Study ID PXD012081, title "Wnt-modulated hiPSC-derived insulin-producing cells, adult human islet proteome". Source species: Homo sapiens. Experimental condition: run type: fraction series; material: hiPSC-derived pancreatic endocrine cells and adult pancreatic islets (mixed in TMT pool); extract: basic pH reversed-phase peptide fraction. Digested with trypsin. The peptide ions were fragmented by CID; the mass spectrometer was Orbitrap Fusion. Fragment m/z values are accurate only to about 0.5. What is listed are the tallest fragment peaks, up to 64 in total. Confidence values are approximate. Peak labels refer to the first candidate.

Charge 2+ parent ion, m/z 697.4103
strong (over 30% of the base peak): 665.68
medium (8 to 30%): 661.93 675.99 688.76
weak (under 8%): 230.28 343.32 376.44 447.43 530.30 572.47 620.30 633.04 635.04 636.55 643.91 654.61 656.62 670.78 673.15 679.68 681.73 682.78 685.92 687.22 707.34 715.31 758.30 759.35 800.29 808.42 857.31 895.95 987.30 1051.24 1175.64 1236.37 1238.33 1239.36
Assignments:
b4 687.22
Potential peptides:
1. [TMT6plex]-ITQDLM[Oxidation]AK[TMT6plex] - 90%
Modifications: a TMT 6/10/11-plex tag on the N-terminus, oxidation on M6 and a TMT 6/10/11-plex tag on K8; Calculated mass: 1392.8052 Da; Error: +0.6 ppm; Source protein: Splicing factor, suppressor of white-apricot homolog (SFSWAP, Q12872); Protein positions: 928-935; Protein's organism: Homo sapiens; Measured neutral mass: 1392.806 Da; Order not fixed by the main ion series: I1-D4, L5-K8